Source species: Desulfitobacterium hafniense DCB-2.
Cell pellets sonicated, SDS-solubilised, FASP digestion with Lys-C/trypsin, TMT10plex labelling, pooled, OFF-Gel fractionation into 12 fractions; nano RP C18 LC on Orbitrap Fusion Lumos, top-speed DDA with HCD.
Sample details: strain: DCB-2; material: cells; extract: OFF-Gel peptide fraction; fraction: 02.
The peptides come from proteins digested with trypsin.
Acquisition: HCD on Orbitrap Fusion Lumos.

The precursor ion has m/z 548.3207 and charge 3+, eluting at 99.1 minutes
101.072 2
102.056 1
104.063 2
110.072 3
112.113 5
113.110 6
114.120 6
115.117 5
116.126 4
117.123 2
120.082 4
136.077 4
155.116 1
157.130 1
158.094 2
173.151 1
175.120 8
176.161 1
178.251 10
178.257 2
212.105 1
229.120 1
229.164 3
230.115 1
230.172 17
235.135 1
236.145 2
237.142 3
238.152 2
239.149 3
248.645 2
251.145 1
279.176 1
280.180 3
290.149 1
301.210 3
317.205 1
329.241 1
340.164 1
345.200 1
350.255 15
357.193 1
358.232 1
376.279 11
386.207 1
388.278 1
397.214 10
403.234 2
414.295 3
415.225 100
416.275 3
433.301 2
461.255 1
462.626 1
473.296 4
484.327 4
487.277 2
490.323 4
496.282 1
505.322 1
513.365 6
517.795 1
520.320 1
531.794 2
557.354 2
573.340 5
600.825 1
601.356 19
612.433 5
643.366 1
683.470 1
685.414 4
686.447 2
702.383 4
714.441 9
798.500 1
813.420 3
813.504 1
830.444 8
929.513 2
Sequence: [+229.1629]-SVGQLVQEGLLDR (prob. 99%)
Mods: a TMT 6/10/11-plex tag on the N-terminus | Theoretical neutral mass: 1641.9253 Da | Mass error: +9.1 ppm | Bonds covered: 11 of 12 | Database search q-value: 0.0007 | Organism: Desulfitobacterium hafniense | Neutral mass: 1641.940 Da
What each peak is: {"Q immonium": 101.07, "E immonium": 102.06, "y1-NH3": 158.09, "y1": 175.12, "tag ion": 230.17, "y2": 290.15, "b1": 317.21, "y3-NH3": 386.21, "a2": 388.28, "y3": 403.23, "b2": 416.28, "b3": 473.30, "y5": 573.34, "b4": 601.36, "a5": 686.45, "y6": 702.38, "b5": 714.44, "y7-NH3": 813.42, "b6": 813.50, "y7": 830.44, "y8": 929.51}